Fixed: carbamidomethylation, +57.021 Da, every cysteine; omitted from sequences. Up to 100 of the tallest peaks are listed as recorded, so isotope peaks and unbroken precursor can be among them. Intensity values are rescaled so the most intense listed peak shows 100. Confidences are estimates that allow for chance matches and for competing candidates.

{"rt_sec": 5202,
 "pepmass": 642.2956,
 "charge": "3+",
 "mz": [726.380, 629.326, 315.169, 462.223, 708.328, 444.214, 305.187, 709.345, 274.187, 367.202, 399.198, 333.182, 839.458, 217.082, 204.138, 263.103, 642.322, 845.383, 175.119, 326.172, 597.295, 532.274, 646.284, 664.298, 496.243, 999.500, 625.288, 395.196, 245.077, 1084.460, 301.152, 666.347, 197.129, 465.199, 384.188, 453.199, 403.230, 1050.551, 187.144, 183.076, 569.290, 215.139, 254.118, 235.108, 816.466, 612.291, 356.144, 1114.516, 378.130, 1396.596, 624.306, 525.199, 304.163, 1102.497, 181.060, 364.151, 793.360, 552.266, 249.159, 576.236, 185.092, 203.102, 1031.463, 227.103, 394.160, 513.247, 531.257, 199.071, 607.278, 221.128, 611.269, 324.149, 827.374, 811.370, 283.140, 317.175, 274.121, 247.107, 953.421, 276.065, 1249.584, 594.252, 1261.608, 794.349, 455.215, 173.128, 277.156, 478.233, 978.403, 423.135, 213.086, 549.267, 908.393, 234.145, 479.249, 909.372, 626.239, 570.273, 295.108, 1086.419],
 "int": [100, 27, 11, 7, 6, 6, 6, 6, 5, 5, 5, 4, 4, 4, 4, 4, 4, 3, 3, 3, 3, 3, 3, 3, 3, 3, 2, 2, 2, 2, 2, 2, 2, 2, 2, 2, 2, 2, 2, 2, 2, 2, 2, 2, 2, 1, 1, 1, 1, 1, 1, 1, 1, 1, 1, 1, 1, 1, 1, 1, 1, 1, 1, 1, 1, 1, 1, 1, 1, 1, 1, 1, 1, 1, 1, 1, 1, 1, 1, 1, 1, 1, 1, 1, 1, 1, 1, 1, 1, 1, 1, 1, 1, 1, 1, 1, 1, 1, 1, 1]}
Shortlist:
#1 AQTTFDFDCLPPEEVR (prob. 0.99)
Modified residues: only the fixed ones | Molecular formula: C84H125N21O29S | Monoisotopic mass: 1923.8673 Da | Bond coverage: 12 of 15 | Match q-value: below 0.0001 | Protein match: Uncharacterized protein (g.35891, A0A1B6GHL9) | Neutral mass: 1923.865 Da | Residues whose order the peaks leave open: A1-T3, T4-F5
Interpreted peaks: 726.380 -> y6 | 629.326 -> y5 | 315.169 -> y5++ | 709.345 -> y6-NH3 | 274.187 -> y2 | 839.458 -> y7 | 263.103 -> FD internal | 175.119 -> y1 | 532.274 -> y4 | 646.284 -> b6-H2O | 664.298 -> b6 | 999.500 -> y8 | 301.152 -> b3 | 465.199 -> TTFD internal | 384.188 -> b4-H2O | 453.199 -> PPEE internal | 403.230 -> y3 | 183.076 -> b2-NH3 | 235.108 -> FD-CO internal | 612.291 -> y5-NH3 | 356.144 -> PEE internal | 1114.516 -> y9 | 378.130 -> DFD internal | 525.199 -> FDFD internal | 364.151 -> TFD internal | 793.360 -> b7-H2O | 552.266 -> PPEEV internal | 185.092 -> TT-H2O internal | 203.102 -> TT internal | 227.103 -> PE internal | 531.257 -> b5-H2O | 811.370 -> b7 | 283.140 -> b3-H2O | 274.121 -> CL internal | 276.065 -> DC internal | 1261.608 -> y10 | 794.349 -> b7-NH3 | 455.215 -> PEEV internal | 478.233 -> QTTF internal | 423.135 -> FDC internal | 549.267 -> b5 | 908.393 -> b8-H2O | 909.372 -> b8-NH3 | 1086.419 -> b9

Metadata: The sample: organism: Cuerna striata; material: spermatostyles (pooled from several males); extract: SDS-PAGE gel slice, in-gel tryptic digest; fraction: gel slice 3. The digesting enzyme was trypsin. Instrument used: Orbitrap Fusion Lumos.